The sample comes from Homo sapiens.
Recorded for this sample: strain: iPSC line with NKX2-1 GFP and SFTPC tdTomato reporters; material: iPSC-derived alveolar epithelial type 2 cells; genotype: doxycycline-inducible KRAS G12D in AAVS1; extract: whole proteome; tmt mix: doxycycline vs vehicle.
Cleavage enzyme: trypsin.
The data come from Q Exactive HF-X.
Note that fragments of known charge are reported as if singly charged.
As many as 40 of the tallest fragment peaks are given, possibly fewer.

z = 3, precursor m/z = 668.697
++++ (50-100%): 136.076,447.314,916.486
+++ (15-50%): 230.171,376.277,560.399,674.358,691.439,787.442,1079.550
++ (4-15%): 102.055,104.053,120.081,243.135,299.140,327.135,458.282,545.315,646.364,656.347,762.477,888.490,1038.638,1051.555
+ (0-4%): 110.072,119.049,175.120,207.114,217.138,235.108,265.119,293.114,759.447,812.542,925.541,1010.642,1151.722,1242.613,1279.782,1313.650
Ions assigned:
376.277 y_1 +K(+229.16)
447.314 y_2 +A
560.399 y_3 +L
691.439 y_4 +M
762.477 y_5 +A
925.541 y_6 +Y
458.282 b_1 +(+229.16)-K(+100.02)
545.315 b_2 +S
674.358 b_3 +E
787.442 b_4 +I
916.486 b_5 +E
1079.550 b_6 +Y
1242.613 b_7 +Y
1313.650 b_8 +A
656.347 b_3-H2O
646.364 a_3
759.447 a_4
888.490 a_5
1051.555 a_6
207.114 internal YA-CO
235.108 internal YA
243.135 internal EI
265.119 internal EY-CO
293.114 internal EY
299.140 internal YY-CO
327.135 internal YY
102.055 E immonium
104.053 M immonium
136.076 Y immonium
230.171 tag ion
Candidate sequences:
1. (+229.16)-K(+100.02)SEIEYYAMLAK(+229.16) - 90%
PTMs: a TMT 6/10/11-plex tag on the N-terminus, succinylation on K1 and a TMT 6/10/11-plex tag on K12
Elemental formula: C86[13C]8H148N16[15N]2O27S
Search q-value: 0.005
Protein match: Large ribosomal subunit protein eL30 (RPL30, P62888)
Species: Homo sapiens